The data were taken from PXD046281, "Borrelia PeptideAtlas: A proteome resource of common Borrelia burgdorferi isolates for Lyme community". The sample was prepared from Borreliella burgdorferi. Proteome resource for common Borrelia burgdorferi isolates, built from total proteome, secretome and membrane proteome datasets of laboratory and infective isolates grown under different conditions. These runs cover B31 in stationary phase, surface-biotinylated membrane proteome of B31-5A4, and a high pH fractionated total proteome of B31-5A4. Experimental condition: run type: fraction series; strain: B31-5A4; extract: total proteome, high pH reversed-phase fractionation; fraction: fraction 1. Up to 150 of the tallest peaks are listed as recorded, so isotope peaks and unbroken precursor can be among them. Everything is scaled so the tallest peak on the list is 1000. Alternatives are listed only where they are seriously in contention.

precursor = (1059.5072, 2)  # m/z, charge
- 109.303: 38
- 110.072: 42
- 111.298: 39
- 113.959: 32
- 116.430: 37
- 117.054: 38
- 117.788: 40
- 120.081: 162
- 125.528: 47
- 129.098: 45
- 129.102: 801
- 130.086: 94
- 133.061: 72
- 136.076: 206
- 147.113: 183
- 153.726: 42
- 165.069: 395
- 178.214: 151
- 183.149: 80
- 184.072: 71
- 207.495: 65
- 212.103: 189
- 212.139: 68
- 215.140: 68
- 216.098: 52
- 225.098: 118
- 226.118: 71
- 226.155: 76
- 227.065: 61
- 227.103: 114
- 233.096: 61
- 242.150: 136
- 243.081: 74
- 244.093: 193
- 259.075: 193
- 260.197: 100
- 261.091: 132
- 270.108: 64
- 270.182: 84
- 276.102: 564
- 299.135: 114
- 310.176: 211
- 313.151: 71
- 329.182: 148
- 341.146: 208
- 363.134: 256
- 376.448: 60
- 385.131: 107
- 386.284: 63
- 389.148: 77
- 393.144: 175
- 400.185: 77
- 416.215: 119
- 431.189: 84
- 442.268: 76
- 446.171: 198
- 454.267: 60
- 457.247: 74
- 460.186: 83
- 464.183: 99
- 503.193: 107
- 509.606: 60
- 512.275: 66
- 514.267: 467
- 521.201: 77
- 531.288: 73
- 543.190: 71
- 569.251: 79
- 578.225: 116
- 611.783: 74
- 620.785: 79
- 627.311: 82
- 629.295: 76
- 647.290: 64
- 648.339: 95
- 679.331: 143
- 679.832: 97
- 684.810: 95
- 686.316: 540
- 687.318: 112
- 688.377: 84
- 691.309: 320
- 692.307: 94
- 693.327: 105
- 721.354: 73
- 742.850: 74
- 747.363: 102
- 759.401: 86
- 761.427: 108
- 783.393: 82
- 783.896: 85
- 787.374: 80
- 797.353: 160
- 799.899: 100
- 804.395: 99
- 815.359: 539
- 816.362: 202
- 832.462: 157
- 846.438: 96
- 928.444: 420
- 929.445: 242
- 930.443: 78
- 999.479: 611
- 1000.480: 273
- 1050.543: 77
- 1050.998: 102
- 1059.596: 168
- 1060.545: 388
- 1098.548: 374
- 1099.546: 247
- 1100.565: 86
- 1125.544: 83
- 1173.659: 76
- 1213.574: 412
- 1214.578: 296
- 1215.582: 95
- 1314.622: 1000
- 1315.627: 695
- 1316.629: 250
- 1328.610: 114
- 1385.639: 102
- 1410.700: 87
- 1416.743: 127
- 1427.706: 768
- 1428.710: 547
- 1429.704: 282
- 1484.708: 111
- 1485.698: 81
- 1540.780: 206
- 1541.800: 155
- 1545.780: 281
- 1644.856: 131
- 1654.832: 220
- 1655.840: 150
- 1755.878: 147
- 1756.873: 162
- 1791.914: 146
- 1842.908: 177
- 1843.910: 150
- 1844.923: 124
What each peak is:
1314.62 → y_12
129.10 → y_1-H2O
1427.71 → y_13
1315.63 → y_12 M+1
999.48 → y_9
276.10 → b_2
1428.71 → y_13 M+1
686.32 → y_6
815.36 → y_7
514.27 → y_4
928.44 → y_8
1213.57 → y_11
1098.55 → y_10
691.31 → b_6
1214.58 → y_11 M+1
1429.70 → y_13 M+2
1000.48 → y_9 M+1
363.13 → b_3
1316.63 → y_12 M+2
1099.55 → y_10 M+1
929.45 → y_8 M+1
1654.83 → y_15
310.18 → y_2
136.08 → immonium Y
1540.78 → y_14
816.36 → y_7 M+1
446.17 → b_4-H2O
259.08 → b_2-NH3
212.10 → b_2-CH4SO
147.11 → y_1
1842.91 → y_17
1756.87 → y_16 M+1
120.08 → immonium F
797.35 → y_7-H2O
1541.80 → y_14 M+1
1655.84 → y_15 M+1
1843.91 → y_17 M+1
329.18 → int(TNL)
1755.88 → y_16
1844.92 → y_17 M+2
416.22 → int(STNL)
578.23 → b_5
299.14 → b_3-CH4SO
687.32 → y_6 M+1
1051.00 → precursor-NH3 2+
464.18 → b_4
804.40 → b_7
1215.58 → y_11 M+2
130.09 → y_1-NH3
692.31 → b_6 M+1
1100.57 → y_10 M+2
431.19 → int(QSTN)
627.31 → b_6-CH4SO
930.44 → y_8 M+2
400.19 → b_4-CH4SO
629.30 → y_5
442.27 → int(TNLL)
457.25 → y_3
215.14 → int(LT)
216.10 → int(QS)
Shortlist:
  M[Oxidation]QSTNLLTDVAIEGDGFYK, probability 99%
Molecular formula: C92H144N22O33S | Mass error: +0.5 ppm | Matched intensity: 66% | Bond coverage: 17 of 18 | Neutral mass: 2117.000 Da